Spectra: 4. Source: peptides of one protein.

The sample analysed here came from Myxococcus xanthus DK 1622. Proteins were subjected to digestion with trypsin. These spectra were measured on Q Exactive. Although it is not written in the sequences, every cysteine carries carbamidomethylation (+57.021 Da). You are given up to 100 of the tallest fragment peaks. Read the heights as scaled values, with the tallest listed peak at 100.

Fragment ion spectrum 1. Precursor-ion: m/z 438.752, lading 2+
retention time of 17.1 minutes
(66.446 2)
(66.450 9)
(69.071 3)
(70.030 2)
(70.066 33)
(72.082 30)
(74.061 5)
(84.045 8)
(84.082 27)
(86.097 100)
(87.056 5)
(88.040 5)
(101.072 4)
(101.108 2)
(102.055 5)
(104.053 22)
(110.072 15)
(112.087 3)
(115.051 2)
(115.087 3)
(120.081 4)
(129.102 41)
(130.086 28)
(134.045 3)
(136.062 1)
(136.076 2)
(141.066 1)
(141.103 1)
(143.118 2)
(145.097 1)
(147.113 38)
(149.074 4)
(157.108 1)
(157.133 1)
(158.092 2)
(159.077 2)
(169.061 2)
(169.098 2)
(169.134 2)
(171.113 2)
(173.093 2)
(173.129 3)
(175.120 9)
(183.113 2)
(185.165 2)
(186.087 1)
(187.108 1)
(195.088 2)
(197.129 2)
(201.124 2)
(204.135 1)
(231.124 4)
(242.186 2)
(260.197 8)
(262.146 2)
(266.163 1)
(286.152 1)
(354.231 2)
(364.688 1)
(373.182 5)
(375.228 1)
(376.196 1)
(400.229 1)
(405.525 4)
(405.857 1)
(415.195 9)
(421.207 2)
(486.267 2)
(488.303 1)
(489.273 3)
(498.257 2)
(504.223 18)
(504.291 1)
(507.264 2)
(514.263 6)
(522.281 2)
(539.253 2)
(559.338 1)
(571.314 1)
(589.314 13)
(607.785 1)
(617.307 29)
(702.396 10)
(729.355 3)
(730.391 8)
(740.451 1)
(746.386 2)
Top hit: RSEMIIK (prob. 85%) or another sequence or form (prob. 15%)
Ion assignments: 84.045 = imm E-H2O | 84.082 = imm K-NH3 | 86.097 = imm L/I | 101.108 = imm K | 102.055 = imm E | 104.053 = imm M | 112.087 = imm R-NH3 | 129.102 = y1-H2O | 130.086 = y1-NH3 | 147.113 = y1 | 242.186 = y2-H2O | 260.197 = y2 | 373.182 = b3 | 504.223 = b4 | 589.314 = a5 | 617.307 = b5 | 702.396 = a6 | 730.391 = b6

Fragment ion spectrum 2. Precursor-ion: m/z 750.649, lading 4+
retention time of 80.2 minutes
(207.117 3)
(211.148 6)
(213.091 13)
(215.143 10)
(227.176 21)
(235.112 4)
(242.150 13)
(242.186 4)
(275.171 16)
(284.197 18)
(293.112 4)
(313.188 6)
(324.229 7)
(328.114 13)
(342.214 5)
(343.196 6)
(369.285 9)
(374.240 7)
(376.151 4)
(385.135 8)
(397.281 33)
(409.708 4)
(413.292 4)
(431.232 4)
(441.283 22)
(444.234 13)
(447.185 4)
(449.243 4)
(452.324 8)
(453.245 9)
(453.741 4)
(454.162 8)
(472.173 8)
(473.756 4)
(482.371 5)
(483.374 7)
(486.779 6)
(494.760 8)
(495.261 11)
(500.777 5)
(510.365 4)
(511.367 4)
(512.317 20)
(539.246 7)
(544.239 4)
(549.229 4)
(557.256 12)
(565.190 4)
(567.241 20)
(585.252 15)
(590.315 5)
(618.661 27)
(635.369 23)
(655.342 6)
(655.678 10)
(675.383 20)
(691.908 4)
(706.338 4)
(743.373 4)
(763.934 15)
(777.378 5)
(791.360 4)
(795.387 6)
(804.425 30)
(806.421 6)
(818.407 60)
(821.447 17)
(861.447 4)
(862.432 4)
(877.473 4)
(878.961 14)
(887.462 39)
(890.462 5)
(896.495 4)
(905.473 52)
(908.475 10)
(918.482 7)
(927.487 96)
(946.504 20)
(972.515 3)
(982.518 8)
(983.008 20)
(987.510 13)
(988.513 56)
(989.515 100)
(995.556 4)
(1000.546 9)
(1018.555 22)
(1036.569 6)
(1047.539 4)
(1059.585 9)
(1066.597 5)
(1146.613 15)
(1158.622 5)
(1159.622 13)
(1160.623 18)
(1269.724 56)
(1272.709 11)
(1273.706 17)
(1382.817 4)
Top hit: KAAAVAYETLQPDDGSLPLLKPMSEVAGK (prob. 99%)
Ion assignments: 227.176 = LL internal | 242.150 = LQ internal | 242.186 = LK internal | 275.171 = y3 | 293.112 = YE internal | 313.188 = AAAV internal | 324.229 = LPL internal | 328.114 = PDD internal | 342.214 = b4 | 343.196 = TLQ internal | 374.240 = y4 | 385.135 = PDDG internal | 409.708 = y8++ | 441.283 = b5 | 444.234 = b9-H2O++ | 452.324 = PLLK internal | 453.245 = b9++ | 473.756 = y9++ | 500.777 = b10-H2O++ | 512.317 = b6 | 585.252 = PDDGSL internal | 590.315 = y6 | 618.661 = y18+++ | 635.369 = y12++ | 675.383 = b7 | 691.908 = y13++ | 763.934 = y15++ | 804.425 = b8 | 818.407 = y8 | 821.447 = y16++ | 877.473 = a9 | 878.961 = y17++ | 887.462 = b9-H2O | 905.473 = b9 | 918.482 = y18-H2O++ | 927.487 = y18++ | 946.504 = y9 | 982.518 = y19-H2O++ | 983.008 = y19-NH3++ | 1000.546 = b10-H2O | 1018.555 = b10 | 1059.585 = y10 | 1146.613 = b11 | 1269.724 = y12 | 1382.817 = y13

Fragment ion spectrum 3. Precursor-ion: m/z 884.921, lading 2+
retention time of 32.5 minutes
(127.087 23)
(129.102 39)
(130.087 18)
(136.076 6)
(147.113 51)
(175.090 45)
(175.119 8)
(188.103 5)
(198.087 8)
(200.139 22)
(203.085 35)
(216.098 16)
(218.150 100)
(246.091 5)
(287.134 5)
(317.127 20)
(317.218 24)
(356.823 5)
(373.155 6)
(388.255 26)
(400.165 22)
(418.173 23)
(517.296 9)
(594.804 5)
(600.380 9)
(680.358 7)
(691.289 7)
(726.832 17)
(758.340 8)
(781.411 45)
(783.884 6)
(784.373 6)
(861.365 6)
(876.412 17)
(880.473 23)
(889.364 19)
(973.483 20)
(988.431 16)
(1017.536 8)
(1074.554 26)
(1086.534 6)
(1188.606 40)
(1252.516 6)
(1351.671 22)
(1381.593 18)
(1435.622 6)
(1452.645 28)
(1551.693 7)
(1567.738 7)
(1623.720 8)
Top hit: AMNTYNGHVTYEAVAK (prob. 99%)
Ion assignments: 129.102 = y1-H2O | 130.087 = y1-NH3 | 136.076 = imm Y | 147.113 = y1 | 175.090 = a2 | 188.103 = NT-CO internal | 198.087 = NT-H2O internal | 200.139 = y2-H2O | 203.085 = b2 | 216.098 = NT internal | 218.150 = y2 | 246.091 = MN internal | 317.127 = b3 | 317.218 = y3 | 388.255 = y4 | 400.165 = b4-H2O | 418.173 = b4 | 517.296 = y5 | 594.804 = y11++ | 680.358 = y6 | 691.289 = b12++ | 781.411 = y7 | 783.884 = y14++ | 861.365 = a8 | 876.412 = precursor-NH3++ | 880.473 = y8 | 889.364 = b8 | 988.431 = b9 | 1017.536 = y9 | 1074.554 = y10 | 1188.606 = y11 | 1351.671 = y12 | 1381.593 = b12 | 1452.645 = b13 | 1551.693 = b14

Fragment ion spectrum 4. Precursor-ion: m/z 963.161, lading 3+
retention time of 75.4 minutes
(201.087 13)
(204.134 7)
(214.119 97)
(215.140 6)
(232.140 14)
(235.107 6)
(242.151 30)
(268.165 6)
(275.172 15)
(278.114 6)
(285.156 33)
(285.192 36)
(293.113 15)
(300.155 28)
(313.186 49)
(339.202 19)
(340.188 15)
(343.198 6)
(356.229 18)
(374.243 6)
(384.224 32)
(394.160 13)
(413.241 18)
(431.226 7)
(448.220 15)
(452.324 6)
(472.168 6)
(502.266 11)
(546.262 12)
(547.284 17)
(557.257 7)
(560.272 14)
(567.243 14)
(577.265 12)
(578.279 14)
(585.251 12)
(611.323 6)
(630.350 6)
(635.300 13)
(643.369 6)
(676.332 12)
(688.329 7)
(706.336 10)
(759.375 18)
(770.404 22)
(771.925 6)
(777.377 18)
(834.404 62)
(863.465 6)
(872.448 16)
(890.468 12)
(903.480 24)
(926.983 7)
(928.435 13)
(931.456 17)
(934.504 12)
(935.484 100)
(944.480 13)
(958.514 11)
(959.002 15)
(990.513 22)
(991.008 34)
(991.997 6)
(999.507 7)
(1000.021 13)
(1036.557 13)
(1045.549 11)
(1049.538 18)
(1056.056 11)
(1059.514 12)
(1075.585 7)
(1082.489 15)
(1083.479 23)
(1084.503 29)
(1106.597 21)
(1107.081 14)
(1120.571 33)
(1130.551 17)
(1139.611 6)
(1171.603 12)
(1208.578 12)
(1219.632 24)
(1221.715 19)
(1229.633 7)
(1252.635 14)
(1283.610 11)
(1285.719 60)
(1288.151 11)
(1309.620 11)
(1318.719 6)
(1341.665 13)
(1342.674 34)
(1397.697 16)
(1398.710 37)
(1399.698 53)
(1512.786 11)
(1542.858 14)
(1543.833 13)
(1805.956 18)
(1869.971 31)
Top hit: AAAVAYETLQPDDGSLPLLKPM[+15.9949]SEVAGK (prob. 99%)
Ion assignments: 204.134 = y2 | 214.119 = b3 | 215.140 = TL internal | 235.107 = AY internal | 242.151 = LQ internal | 275.172 = y3 | 285.192 = a4 | 293.113 = YE internal | 300.155 = EVA internal | 313.186 = b4 | 339.202 = LQP internal | 343.198 = TLQ internal | 356.229 = y4-H2O | 374.243 = y4 | 384.224 = b5 | 394.160 = YET internal | 452.324 = PLLK internal | 472.168 = PDDGS internal | 547.284 = b6 | 585.251 = PDDGSL internal | 643.369 = y12++ | 676.332 = b7 | 759.375 = b8-H2O | 770.404 = y8-CH4SO | 771.925 = y15++ | 777.377 = b8 | 834.404 = y8 | 872.448 = b9-H2O | 890.468 = b9 | 926.983 = y18-NH3++ | 935.484 = y18++ | 944.480 = y9-H2O | 990.513 = y19-H2O++ | 991.008 = y19-NH3++ | 999.507 = y19++ | 1056.056 = y20++ | 1075.585 = y10 | 1221.715 = y12-CH4SO | 1252.635 = y23++ | 1285.719 = y12 | 1288.151 = y24++ | 1342.674 = b26++ | 1542.858 = y15 | 1805.956 = y18-CH4SO | 1869.971 = y18

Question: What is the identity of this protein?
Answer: Alanine dehydrogenase (ald, Q1D4V2).

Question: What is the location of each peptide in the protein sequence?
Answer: RSEMIIK (67-73), KAAAVAYETLQPDDGSLPLLKPMSEVAGK (112-140), AAAVAYETLQPDDGSLPLLKPMSEVAGK (113-140), AMNTYNGHVTYEAVAK (343-358).

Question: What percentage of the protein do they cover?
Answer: 14%, that is 52 of 374 residues.